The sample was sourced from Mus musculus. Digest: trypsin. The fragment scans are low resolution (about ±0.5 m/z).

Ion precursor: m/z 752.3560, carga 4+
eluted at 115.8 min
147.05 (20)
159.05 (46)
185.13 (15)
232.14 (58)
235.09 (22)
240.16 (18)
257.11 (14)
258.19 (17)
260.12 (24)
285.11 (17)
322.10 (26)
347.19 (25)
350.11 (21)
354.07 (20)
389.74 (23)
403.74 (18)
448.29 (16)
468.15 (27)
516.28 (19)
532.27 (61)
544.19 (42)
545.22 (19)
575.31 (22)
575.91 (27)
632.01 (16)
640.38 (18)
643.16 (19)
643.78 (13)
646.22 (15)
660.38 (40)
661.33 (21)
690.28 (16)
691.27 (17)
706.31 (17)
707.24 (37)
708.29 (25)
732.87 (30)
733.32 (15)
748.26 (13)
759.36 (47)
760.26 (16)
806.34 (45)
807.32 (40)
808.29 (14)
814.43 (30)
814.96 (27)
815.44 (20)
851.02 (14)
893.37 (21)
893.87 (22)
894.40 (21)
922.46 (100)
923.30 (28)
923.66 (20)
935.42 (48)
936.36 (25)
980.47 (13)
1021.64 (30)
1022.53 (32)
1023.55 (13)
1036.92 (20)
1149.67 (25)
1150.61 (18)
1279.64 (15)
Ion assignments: 147.05 -> y1 +K, 347.19 -> y3 +SL, 532.27 -> y5 +GQ, 660.38 -> y6 +Q, 759.36 -> y7 +V, 922.46 -> y8 +Y, 1021.64 -> y9 +V, 1149.67 -> y10 +K, 575.31 -> y10++, 732.87 -> y12++ +WE, 814.43 -> y13++ +Y, 893.37 -> y15++ +SA, 544.19 -> b4, 707.24 -> b5 +Y, 354.07 -> b5++, 806.34 -> b6 +V, 403.74 -> b6++, 935.42 -> b7 +E, 468.15 -> b7++, 232.14 -> a2, 260.12 -> y2 or b2, 159.05 -> immonium W, 545.22 -> b4 13C, 661.33 -> y6 13C, 760.26 -> y7 13C, 923.30 -> y8 13C, 936.36 -> b7 13C
Best hit: C(+57.02)VFHYVENGDSAYWEKVYVQGQSLK, probability 99%
PTMs: carbamidomethylation on C1
Chemical formula: C137H196N34O41S
Monoisotopic mass: 3005.4018 Da
Share of listed intensity explained: 57%
Cleavages seen: 15 of 24
Taxon: Mus musculus
Residues whose order the peaks leave open: C1-H4, N8-D10, S11-A12, W14-E15, G21-Q22, S23-L24